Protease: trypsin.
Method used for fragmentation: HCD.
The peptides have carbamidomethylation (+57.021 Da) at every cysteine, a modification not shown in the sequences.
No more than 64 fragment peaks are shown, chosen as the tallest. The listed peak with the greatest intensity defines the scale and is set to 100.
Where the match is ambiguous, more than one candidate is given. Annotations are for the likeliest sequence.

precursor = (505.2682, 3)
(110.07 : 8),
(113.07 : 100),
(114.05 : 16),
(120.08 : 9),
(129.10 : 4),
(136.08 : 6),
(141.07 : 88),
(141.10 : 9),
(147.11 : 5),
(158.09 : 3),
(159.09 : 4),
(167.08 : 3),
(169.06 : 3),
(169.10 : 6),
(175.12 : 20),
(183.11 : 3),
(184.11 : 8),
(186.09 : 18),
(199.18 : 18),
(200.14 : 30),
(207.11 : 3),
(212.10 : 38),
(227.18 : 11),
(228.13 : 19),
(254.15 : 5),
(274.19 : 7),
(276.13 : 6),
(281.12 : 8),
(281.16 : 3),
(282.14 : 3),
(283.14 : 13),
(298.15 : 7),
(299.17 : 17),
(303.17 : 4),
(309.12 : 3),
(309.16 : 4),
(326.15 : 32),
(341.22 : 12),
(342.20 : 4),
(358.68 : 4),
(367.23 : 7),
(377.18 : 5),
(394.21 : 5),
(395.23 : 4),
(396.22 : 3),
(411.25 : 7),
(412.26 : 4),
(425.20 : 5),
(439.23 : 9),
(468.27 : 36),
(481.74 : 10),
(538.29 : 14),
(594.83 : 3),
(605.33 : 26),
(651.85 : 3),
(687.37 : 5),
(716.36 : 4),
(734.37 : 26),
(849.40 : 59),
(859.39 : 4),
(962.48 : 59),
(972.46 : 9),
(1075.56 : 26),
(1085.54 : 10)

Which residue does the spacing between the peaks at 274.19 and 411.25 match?
The difference is 137.06, which corresponds to histidine (H), residue mass 137.06.

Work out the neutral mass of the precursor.
Mass (neutral) 1512.783 Da, computed as (m/z − 1.00728) × 3.

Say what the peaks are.
110.07 Imm-H | 113.07 a1 | 141.07 b1 | 158.09 y1-NH3 | 175.12 y1 | 184.11 a2 | 186.09 AN internal | 199.18 IL-CO internal | 200.14 NI-CO internal | 212.10 b2 | 227.18 IL internal | 228.13 NI internal | 274.19 y2 | 298.15 a3 | 299.17 ANI internal | 303.17 y5++ | 309.12 b3-NH3 | 326.15 b3 | 341.22 NIL internal | 342.20 LLD internal | 358.68 y6-H2O++ | 411.25 y3 | 412.26 ANIL internal | 425.20 y7++ | 439.23 b4 | 468.27 y4 | 481.74 y8++ | 538.29 y9++ | 594.83 y10++ | 605.33 y5 | 651.85 y11++ | 687.37 y12++ | 716.36 y6-H2O | 734.37 y6 | 849.40 y7 | 962.48 y8 | 1075.56 y9 | 1085.54 b10-H2O

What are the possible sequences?
[+43.0058]-PANILLDEHGHVR [0.99]

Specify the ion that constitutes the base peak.
m/z 113.07, ion a1, the first residue (P), charge 1+, minus CO.

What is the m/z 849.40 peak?
m/z 849.40 is due to y7, that is, the last 7 residues (DEHGHVR), charge 1+.

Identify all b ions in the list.
b1, b2, b3 and b4.